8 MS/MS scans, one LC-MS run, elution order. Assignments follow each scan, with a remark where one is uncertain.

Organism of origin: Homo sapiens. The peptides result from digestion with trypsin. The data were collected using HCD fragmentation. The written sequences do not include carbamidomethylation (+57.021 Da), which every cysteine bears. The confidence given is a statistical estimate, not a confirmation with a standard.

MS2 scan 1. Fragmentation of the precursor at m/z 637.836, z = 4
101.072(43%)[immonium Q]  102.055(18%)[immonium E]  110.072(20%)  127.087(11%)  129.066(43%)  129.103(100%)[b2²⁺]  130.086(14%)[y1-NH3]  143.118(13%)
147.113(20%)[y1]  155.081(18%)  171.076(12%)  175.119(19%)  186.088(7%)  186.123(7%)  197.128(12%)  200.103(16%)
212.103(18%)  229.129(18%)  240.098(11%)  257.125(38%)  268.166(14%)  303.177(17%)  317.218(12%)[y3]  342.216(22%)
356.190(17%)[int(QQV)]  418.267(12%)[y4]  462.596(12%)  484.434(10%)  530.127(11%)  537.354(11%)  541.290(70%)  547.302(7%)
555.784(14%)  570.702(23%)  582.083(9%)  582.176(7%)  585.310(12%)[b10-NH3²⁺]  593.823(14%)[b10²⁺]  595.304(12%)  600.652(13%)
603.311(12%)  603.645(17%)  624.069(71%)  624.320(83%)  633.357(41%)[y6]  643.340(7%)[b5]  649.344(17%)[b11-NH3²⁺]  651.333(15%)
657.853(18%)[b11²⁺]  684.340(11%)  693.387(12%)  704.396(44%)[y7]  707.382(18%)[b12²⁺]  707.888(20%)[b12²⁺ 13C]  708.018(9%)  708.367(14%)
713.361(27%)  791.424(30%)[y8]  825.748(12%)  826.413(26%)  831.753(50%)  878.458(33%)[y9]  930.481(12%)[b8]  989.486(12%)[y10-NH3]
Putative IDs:
  KKQEESSLKQQVEQSSASQTGIK (secure, 99%)
Modifications: none; Molecular formula: C105H182N32O41; Calculated monoisotopic mass: 2547.3140 Da; Intensity explained: 37%

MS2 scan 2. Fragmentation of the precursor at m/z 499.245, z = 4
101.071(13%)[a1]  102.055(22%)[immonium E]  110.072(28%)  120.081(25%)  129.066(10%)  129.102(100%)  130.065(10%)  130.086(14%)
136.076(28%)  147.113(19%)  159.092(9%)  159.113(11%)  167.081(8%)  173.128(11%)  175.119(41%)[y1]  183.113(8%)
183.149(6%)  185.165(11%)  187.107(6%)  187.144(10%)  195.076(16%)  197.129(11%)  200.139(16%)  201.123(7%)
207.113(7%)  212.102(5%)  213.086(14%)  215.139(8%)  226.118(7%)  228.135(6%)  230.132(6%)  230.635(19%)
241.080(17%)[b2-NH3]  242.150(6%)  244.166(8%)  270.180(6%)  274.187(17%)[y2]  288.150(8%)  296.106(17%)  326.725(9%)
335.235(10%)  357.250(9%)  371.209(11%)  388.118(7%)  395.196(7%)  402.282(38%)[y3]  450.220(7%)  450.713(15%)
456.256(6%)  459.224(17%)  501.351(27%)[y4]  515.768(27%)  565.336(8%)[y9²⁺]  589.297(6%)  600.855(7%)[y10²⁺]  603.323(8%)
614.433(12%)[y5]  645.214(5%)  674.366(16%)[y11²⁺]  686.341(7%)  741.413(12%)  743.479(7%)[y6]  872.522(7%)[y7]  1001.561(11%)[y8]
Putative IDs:
  QEEEMM[Oxidation]AKEEELVKVR (favoured, 80%)
  QEEEM[Oxidation]MAKEEELVKVR (outside chance, 15%)

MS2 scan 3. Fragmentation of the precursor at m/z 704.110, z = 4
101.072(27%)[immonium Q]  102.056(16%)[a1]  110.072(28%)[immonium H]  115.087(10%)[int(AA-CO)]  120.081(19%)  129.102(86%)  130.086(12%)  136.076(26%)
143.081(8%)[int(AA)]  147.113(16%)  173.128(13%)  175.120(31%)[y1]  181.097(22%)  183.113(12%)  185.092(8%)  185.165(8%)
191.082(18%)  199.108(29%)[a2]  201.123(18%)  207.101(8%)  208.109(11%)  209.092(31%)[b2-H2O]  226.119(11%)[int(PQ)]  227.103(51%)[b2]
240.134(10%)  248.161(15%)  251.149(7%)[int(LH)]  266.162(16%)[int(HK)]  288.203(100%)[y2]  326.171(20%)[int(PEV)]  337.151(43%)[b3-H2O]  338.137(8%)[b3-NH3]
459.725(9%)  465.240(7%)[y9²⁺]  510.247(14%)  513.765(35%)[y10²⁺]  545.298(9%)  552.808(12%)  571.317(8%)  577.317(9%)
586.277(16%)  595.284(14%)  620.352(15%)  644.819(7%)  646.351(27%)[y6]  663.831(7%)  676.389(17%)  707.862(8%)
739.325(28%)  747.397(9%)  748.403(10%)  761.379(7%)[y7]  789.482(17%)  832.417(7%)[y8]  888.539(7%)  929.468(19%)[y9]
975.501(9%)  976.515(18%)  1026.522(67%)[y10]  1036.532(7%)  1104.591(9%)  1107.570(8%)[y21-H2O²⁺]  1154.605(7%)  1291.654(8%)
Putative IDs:
  EPQPEVAAAEEEKLHKPPADSGVDLR via the M+1 peak (probable, 90%)
Modifications: none; Molecular formula: C121H194N34O43; Calculated monoisotopic mass: 2811.4039 Da; Intensity explained: 52%

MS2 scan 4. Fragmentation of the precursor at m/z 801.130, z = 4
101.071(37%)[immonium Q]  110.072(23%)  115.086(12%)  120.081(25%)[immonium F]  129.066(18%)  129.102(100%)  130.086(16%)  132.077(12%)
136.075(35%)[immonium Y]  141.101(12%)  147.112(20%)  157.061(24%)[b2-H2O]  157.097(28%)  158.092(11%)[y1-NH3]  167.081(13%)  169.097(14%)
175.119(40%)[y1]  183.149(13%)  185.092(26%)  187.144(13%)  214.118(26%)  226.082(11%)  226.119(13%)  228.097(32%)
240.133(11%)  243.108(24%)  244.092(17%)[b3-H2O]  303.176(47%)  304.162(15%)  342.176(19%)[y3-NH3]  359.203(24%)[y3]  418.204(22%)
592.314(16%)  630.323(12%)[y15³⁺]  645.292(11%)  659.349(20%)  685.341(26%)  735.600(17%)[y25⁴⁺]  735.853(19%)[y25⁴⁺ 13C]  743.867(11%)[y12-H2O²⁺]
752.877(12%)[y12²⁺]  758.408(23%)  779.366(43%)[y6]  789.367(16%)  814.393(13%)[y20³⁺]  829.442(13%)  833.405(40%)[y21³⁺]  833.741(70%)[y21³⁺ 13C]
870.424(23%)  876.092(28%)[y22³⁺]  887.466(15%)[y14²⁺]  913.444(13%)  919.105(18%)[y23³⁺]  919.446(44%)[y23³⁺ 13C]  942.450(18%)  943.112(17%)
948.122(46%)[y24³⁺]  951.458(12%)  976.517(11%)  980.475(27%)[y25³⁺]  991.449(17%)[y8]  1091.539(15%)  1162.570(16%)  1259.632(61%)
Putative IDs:
  SSSPSEQGSNSTYDRIFPLRPDYQEPSR via the M+1 peak (probable, 90%)
Modifications: none; Molecular formula: C136H206N40O50; Calculated monoisotopic mass: 3199.4806 Da; Intensity explained: 44%

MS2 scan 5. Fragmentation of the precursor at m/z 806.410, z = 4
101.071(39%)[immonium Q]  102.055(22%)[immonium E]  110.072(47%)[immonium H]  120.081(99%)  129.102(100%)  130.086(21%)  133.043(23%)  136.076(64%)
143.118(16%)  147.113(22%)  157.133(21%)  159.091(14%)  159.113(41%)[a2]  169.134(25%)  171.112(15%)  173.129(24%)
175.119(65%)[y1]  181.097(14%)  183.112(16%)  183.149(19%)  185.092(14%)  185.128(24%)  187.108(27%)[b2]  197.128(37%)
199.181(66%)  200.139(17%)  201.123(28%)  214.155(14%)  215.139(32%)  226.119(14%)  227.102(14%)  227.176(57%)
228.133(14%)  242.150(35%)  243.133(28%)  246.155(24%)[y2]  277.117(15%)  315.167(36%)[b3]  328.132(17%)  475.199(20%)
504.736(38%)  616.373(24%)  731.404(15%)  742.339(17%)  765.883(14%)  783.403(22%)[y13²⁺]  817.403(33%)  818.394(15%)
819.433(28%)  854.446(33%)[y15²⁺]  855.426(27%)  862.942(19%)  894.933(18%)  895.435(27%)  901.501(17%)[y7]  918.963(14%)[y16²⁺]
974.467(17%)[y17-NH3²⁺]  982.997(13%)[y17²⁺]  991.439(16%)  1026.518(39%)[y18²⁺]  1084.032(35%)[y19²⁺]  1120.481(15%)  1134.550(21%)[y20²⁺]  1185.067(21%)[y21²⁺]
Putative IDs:
  SVQLAIEITTN[Deamidated]SQEAAAKHEAQRLEQEAR (probable, 90%)
Modifications: deamidation on N11; Molecular formula: C134H224N42O50; Calculated monoisotopic mass: 3221.6276 Da; Intensity explained: 30%

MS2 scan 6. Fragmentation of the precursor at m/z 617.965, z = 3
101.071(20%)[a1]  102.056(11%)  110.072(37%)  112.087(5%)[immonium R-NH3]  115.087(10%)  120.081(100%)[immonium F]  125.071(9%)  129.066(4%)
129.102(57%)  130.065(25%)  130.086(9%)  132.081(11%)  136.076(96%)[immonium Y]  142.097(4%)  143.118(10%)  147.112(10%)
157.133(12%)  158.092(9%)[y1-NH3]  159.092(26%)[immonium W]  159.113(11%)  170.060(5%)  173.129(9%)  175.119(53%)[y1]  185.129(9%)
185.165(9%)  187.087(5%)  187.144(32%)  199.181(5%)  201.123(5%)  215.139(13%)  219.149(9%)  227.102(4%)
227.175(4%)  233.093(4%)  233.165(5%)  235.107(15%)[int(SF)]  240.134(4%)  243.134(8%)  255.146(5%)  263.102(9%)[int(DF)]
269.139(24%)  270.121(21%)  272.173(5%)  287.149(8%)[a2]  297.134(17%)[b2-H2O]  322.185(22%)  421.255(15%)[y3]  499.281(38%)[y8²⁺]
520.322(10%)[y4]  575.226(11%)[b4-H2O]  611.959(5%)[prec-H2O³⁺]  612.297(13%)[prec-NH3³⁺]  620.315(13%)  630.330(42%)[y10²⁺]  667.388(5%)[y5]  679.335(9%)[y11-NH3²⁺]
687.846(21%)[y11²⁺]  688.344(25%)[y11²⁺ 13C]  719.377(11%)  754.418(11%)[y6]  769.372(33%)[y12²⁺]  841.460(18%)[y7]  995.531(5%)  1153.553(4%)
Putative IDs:
  QWYDFDRSSFVFVR (secure, 99%)
Modifications: none; Molecular formula: C88H118N22O23; Calculated monoisotopic mass: 1850.8740 Da; Intensity explained: 57%

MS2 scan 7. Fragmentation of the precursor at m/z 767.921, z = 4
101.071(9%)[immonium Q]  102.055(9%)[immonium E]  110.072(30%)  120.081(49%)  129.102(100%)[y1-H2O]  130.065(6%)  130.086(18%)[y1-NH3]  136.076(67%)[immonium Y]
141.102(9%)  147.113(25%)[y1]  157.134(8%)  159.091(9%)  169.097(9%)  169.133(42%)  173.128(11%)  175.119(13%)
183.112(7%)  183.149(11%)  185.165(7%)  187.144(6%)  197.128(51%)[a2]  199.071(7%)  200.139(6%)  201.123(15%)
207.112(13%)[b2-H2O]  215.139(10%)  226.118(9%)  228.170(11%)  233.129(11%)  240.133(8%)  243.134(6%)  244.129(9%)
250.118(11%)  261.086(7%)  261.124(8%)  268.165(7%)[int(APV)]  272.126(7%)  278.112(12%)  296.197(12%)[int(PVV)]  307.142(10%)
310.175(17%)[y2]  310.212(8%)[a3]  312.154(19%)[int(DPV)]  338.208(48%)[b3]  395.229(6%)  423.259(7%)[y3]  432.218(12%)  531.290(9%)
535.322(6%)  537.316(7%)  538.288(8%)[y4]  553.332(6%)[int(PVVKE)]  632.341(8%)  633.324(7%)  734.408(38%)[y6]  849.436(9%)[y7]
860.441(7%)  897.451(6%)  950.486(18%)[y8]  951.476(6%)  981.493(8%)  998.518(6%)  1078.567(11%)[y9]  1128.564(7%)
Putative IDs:
  [Gln->pyro-Glu]-QILAPVVKEIMDDKSLNIKTDPVDIYK (probable, 90%)
Modifications: cyclisation to pyroglutamate on the N-terminus; Molecular formula: C139H230N32O43S; Calculated monoisotopic mass: 3067.6515 Da; Intensity explained: 52%

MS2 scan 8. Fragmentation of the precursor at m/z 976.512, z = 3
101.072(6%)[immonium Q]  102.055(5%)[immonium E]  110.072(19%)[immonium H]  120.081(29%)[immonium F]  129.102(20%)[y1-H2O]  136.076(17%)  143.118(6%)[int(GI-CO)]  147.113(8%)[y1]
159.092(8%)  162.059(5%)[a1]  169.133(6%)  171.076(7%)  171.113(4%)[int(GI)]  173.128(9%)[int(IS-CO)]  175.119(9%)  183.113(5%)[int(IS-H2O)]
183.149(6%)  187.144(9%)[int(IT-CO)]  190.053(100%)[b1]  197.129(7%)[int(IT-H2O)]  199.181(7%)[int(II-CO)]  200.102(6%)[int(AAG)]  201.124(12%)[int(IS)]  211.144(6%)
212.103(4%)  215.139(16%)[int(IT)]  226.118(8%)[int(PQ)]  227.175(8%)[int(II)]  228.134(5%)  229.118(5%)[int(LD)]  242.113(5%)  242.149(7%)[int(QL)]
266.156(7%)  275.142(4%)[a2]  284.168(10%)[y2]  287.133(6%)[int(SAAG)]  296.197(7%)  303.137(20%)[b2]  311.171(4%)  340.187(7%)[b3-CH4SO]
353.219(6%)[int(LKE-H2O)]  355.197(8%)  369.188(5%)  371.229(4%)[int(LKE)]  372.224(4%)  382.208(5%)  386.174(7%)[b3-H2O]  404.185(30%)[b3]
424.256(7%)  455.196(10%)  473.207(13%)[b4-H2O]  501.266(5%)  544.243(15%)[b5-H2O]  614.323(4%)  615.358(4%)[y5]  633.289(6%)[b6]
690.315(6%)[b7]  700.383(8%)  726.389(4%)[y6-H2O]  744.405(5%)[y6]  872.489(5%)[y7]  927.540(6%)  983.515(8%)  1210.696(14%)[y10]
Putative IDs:
  [Acetyl]-M[Oxidation]ITSAAGIISLLDEDEPQLKEFALHK (probable, 90%)
Modifications: acetylation on the N-terminus and oxidation on M1; Molecular formula: C130H211N31O43S; Calculated monoisotopic mass: 2926.4998 Da; Intensity explained: 74%